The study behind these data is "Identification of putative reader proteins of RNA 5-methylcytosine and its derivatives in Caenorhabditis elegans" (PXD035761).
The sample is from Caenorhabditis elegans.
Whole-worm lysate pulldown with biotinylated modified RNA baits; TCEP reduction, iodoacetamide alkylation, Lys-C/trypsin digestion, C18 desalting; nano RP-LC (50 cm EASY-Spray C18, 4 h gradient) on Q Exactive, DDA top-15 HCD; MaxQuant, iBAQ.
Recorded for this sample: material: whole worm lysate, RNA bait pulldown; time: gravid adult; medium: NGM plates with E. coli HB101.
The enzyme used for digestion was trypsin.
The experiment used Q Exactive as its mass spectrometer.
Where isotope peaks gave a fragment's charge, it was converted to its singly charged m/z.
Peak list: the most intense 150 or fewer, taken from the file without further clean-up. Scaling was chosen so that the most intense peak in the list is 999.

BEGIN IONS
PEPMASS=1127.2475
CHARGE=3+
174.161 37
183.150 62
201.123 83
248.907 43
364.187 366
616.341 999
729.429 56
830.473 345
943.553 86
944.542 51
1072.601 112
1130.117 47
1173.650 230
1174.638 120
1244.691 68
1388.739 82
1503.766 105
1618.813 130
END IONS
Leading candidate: SIYLGASDGKPSLPIYVDN[Deamidated]GSATEITLPTGSVR [0.40]; else none of these [0.60]
Observed mass: 3378.721 Da
What each peak is:
b2 201.123
b3 364.187
y6 616.341
y7 729.429
y8 830.473
y9 943.553
y10 1072.601
y11 1173.650
y12 1244.691
y14 1388.739
y15 1503.766